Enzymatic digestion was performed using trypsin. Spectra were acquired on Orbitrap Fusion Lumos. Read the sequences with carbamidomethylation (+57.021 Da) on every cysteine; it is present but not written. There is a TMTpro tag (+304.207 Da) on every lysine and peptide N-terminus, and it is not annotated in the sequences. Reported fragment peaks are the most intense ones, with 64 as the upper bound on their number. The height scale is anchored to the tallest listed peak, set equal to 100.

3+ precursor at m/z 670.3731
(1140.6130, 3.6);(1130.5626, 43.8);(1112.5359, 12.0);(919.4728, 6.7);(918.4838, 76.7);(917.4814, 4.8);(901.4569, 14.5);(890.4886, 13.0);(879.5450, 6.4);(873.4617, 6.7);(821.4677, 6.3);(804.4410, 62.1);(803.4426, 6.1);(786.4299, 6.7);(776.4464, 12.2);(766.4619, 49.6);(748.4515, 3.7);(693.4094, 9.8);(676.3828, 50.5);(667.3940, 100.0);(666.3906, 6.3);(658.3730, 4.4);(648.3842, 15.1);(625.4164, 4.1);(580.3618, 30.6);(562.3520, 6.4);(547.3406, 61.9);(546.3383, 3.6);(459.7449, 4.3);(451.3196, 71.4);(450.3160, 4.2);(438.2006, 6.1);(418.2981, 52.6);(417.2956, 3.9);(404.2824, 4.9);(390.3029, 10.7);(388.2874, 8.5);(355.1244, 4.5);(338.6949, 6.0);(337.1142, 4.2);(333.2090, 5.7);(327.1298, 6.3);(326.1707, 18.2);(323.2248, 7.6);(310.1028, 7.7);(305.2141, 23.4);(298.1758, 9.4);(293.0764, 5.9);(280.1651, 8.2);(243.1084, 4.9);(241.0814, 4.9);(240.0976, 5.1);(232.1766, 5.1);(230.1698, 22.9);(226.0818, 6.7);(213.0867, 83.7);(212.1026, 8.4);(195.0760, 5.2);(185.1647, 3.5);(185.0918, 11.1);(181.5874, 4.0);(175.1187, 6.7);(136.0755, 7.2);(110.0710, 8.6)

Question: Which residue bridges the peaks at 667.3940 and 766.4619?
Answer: They sit 99.0679 apart, and that matches valine (V) (residue mass 99.0684).

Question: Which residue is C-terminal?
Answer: Lysine (K).

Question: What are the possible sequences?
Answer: LEEQNPDIVSEK
ID confidence: almost certain
Close rivals: nothing close

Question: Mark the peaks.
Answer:
- internal PD-CO, 185.09
- internal NP, 212.10
- internal PD, 213.09
- internal QN, 243.11
- intact tag, 305.21
- internal PDI, 326.17
- internal NPD, 327.13
- a1, 390.30
- b1, 418.30
- y1, 451.32
- b2, 547.34
- y2-H2O, 562.35
- y2, 580.36
- a3, 648.38
- b3-H2O, 658.37
- y3, 667.39
- b3, 676.38
- y4-H2O, 748.45
- y4, 766.46
- a4, 776.45
- b4-H2O, 786.43
- b4, 804.44
- y5, 879.55
- a5, 890.49
- b5-NH3, 901.46
- b5, 918.48
- b7, 1130.56

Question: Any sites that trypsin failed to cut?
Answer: No missed sites.

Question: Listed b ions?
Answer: b1, b2, b3, b4, b5 and b7.

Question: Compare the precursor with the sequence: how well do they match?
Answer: theoretical_mz=670.3731; error=0.0 ppm.

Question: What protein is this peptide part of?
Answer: Tyrosine-protein kinase JAK1 (Jak1, P52332), residues 847 to 858.